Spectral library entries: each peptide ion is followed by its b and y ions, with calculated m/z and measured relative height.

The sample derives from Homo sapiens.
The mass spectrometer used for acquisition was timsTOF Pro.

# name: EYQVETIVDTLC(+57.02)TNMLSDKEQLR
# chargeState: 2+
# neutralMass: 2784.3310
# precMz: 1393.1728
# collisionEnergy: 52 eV
520.240  67.0 <b4>; 545.304  100.0 <y4>; 649.283  36.5 <b5>; 673.399  97.7 <y5>; 750.330  58.8 <b6>
863.415  69.4 <b7>; 875.458  28.2 <y7>; 1178.558  28.2 <b10>; 1494.704  60.0 <y12>
$$$$

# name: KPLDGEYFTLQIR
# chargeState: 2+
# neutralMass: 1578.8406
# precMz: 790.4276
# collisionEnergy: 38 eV
226.155  95.5 <b2>; 339.239  90.9 <b3>; 416.262  95.5 <y3>; 454.266  100.0 <b4>; 529.346  74.2 <y4>
630.393  68.2 <y5>; 640.330  95.5 <b6>; 777.462  74.2 <y6>; 803.393  15.1 <b7>; 940.525  71.2 <y7>
950.462  57.6 <b8>; 1069.568  16.7 <y8>; 1126.589  18.2 <y9>; 1164.594  83.3 <b10>; 1241.616  54.5 <y10>
1354.700  30.3 <y11>; 1405.736  16.7 <b12>; 1451.753  53.0 <y12>
$$$$

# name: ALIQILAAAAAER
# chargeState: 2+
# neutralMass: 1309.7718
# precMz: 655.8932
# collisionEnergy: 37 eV
298.213  34.3 <b3>; 375.199  14.0 <y3>; 426.271  47.0 <b4>; 446.236  18.0 <y4>; 517.273  36.9 <y5>
539.355  22.0 <b5>; 588.310  37.8 <y6>; 652.439  12.8 <b6>; 659.347  50.6 <y7>; 723.476  16.3 <b7>
772.431  100.0 <y8>; 885.515  58.6 <y9>; 1013.574  18.2 <y10>; 1126.658  14.4 <y11>
$$$$

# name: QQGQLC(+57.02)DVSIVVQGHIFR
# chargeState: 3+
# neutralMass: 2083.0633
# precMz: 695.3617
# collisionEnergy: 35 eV
435.271  31.2 <y3>; 478.277  100.0 <y8²⁺>; 555.289  16.5 <b5>; 572.330  25.0 <y4>; 578.335  49.4 <y10²⁺>
629.352  50.6 <y5>; 685.383  58.5 <y12²⁺>; 715.319  28.4 <b6>; 757.410  83.0 <y6>; 765.398  31.8 <y13²⁺>
821.940  38.6 <y14²⁺>; 830.346  7.4 <b7>; 856.479  11.9 <y7>; 929.415  26.7 <b8>; 955.547  29.5 <y8>
1068.631  19.3 <y9>; 1254.732  5.7 <y11>
$$$$

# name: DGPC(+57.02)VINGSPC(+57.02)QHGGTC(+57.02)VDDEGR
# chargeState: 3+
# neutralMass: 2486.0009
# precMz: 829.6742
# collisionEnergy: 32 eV
270.108  61.1 <b3>; 361.183  10.8 <y3>; 430.139  63.5 <b4>; 476.195  25.1 <y8²⁺>; 476.210  22.2 <y4>
529.208  100.0 <b5>; 591.237  14.8 <y5>; 601.746  36.9 <y11²⁺>; 642.292  56.2 <b6>; 690.305  10.8 <y6>
711.798  37.9 <b13²⁺>; 740.309  29.1 <b14²⁺>; 745.791  26.6 <y13²⁺>; 756.334  36.9 <b7>; 794.317  35.5 <y14²⁺>
813.356  11.3 <b8>; 837.833  29.6 <y15²⁺>; 866.344  33.0 <y16²⁺>; 900.388  36.0 <b9>; 923.366  53.7 <y17²⁺>
951.384  27.6 <y8>; 979.908  97.0 <y18²⁺>; 1029.442  46.3 <y19²⁺>; 1065.427  5.4 <y10>; 1109.457  10.8 <y20²⁺>
1128.441  10.3 <b21²⁺>; 1202.485  18.7 <y11>; 1330.544  12.8 <y12>; 1490.575  26.1 <y13>
$$$$

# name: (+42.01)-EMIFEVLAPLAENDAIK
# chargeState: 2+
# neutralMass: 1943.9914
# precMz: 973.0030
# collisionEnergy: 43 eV
560.304  56.1 <y5>; 689.346  29.7 <y6>; 760.384  45.0 <y7>; 873.468  100.0 <y8>; 970.520  96.7 <y9>
975.486  61.5 <b8>; 1041.557  45.0 <y10>; 1154.642  80.2 <y11>; 1253.710  56.1 <y12>; 1256.660  12.1 <b11>
$$$$

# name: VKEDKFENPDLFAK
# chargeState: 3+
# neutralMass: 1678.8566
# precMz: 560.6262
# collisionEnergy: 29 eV
218.150  77.2 <y2>; 365.218  43.0 <y3>; 438.727  69.6 <b7²⁺>; 472.240  69.6 <b4>; 478.302  50.6 <y4>
544.275  54.4 <b9²⁺>; 593.329  65.8 <y5>; 601.788  65.8 <b10²⁺>; 658.330  100.0 <b11²⁺>; 690.382  78.5 <y6>
726.854  48.1 <y12²⁺>; 804.425  82.3 <y7>; 876.446  44.3 <b7>; 1080.536  67.1 <y9>
$$$$

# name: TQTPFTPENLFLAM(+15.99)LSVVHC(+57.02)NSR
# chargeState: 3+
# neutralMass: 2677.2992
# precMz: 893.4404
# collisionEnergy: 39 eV
230.114  98.0 <b2>; 331.161  97.0 <b3>; 376.194  29.7 <y3>; 436.214  28.7 <y7²⁺>; 479.730  73.3 <y8²⁺>
536.225  43.6 <y4>; 609.790  100.0 <y10²⁺>; 645.308  64.4 <y11²⁺>; 673.283  21.8 <y5>; 676.330  55.5 <b6>
772.352  70.3 <y6>; 775.384  25.7 <y13²⁺>; 953.469  65.3 <y16²⁺>; 1001.995  47.5 <y17²⁺>; 1052.519  69.3 <y18²⁺>
1071.536  26.7 <y9>; 1126.054  30.7 <y19²⁺>; 1152.064  9.9 <b20²⁺>; 1174.580  66.4 <y20²⁺>; 1225.104  43.6 <y21²⁺>
1252.601  38.6 <b22²⁺>; 1276.621  46.5 <b11>
$$$$

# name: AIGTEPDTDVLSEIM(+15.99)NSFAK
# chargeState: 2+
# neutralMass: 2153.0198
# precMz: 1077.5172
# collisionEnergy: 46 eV
218.150  42.7 <y2>; 242.150  45.5 <b3>; 343.198  18.6 <b4>; 365.218  44.8 <y3>; 452.250  45.5 <y4>
472.240  100.0 <b5>; 566.293  57.2 <y5>; 569.293  39.3 <b6>; 684.320  24.1 <b7>; 713.329  22.8 <y6>
785.368  22.8 <b8>; 826.413  17.2 <y7>; 900.395  30.3 <b9>; 955.455  33.1 <y8>; 999.463  34.5 <b10>
1042.487  19.3 <y9>; 1112.547  19.3 <b11>; 1155.571  40.0 <y10>; 1254.640  24.1 <y11>; 1369.667  26.2 <y12>
1682.794  7.6 <y15>
$$$$

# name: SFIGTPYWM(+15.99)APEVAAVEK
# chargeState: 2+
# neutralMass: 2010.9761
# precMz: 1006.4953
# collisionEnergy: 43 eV
235.108  62.1 <b2>; 276.155  41.4 <y2>; 348.192  50.0 <b3>; 405.213  46.6 <b4>; 446.261  39.6 <y4>
506.261  44.8 <b5>; 517.298  34.5 <y5>; 616.366  36.2 <y6>; 842.462  34.5 <y8>; 913.499  55.2 <y9>
952.456  10.3 <b8>; 1060.534  51.7 <y10>; 1099.492  42.2 <b9>; 1170.529  8.6 <b10>; 1246.614  20.7 <y11>
1267.582  100.0 <b11>; 1506.730  47.4 <y13>
$$$$

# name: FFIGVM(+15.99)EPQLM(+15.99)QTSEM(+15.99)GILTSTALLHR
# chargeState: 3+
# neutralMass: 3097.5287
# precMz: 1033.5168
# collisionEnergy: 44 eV
295.144  100.0 <b2>; 312.178  63.8 <y2>; 425.262  40.9 <y3>; 465.250  9.5 <b4>; 506.301  92.4 <y9²⁺>
538.346  57.1 <y4>; 562.843  51.4 <y10²⁺>; 564.318  60.0 <b5>; 591.354  51.4 <y11²⁺>; 664.871  55.2 <y12²⁺>
710.431  55.2 <y6>; 711.353  37.1 <b6>; 772.909  40.0 <y14²⁺>; 840.396  75.2 <b7>; 898.510  58.1 <y8>
960.979  42.8 <y17²⁺>; 1011.595  24.8 <y9>; 1017.522  37.1 <y18²⁺>; 1065.507  36.2 <b9>; 1130.077  69.5 <y20²⁺>
1181.700  23.8 <y11>; 1194.599  40.9 <y21²⁺>; 1268.116  52.4 <y22²⁺>; 1346.161  34.3 <y24²⁺>; 1554.733  20.9 <b13>
$$$$

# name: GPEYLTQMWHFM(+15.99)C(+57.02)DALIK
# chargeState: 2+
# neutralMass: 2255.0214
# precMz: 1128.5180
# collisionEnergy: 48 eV
373.281  54.5 <y3>; 444.318  68.2 <y4>; 447.187  81.8 <b4>; 559.345  39.4 <y5>; 560.271  93.9 <b5>
661.319  100.0 <b6>; 920.418  33.3 <b8>; 1013.479  16.7 <y8>; 1150.538  53.0 <y9>; 1243.556  16.7 <b10>
1336.618  42.4 <y10>
$$$$